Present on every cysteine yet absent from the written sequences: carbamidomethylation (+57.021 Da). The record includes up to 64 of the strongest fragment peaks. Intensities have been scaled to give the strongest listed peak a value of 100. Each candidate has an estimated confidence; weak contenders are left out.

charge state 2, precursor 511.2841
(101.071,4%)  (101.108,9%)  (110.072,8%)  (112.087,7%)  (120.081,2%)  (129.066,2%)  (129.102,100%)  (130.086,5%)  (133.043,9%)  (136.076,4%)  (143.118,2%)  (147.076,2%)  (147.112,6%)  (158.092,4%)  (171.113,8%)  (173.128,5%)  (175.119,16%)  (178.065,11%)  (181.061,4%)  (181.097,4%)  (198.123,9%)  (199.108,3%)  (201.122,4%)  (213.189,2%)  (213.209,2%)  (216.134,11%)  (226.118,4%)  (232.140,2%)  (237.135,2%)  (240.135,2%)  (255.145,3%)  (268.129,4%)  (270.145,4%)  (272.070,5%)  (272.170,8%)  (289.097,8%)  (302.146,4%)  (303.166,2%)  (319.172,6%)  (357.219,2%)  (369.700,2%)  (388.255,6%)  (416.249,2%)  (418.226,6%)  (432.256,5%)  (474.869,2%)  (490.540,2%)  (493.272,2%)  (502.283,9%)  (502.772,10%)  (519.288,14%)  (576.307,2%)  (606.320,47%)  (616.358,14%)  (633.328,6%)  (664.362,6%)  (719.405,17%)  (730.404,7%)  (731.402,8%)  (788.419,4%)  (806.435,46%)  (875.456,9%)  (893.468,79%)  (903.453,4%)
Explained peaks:
y1	175.119
y2	232.140
y3	319.172
y4	432.256
y5	519.288
y6	606.320
y7	719.405
y8	806.435
y9	893.468
b2	216.134
b3	303.166
b4	416.249
y1-NH3	158.092
y3-NH3	302.146
y8-H2O	788.419
y9-H2O	875.456
b2-H2O	198.123
b2-NH3	199.108
a1	101.108
a4	388.255
precursor-H2O 2+	502.283
precursor-NH3 2+	502.772
internal SI-CO	173.128
internal SI	201.122
imm R-NH3	112.087
Top candidate: KSSISSISGR
Chance of being right: 0.99
Mods: none; Elemental formula: C41H76N14O16; Calculated monoisotopic mass: 1020.5564 Da; Precursor error: -2.7 ppm; Explained intensity: 55%; Bond coverage: 9 of 9; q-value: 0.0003; Protein: Pleckstrin homology-like domain family B member 2 (Phldb2, Q8K1N2); Location: 409-418; Order not fixed by the main ion series: none

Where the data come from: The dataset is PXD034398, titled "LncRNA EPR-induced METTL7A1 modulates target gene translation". The analysed material came from Mus musculus. The study examines how the lncRNA EPR induces Mettl7a1 in mouse mammary gland cells and what METTL7A1 does in the cytoplasm. Mass spectrometry identified proteins co-purifying with FLAG-tagged METTL7A1 in NMuMG cells compared with mock cells, pointing to translation initiation factors and RNA-binding proteins. The proteins had been digested by trypsin. Spectra were acquired on Q Exactive.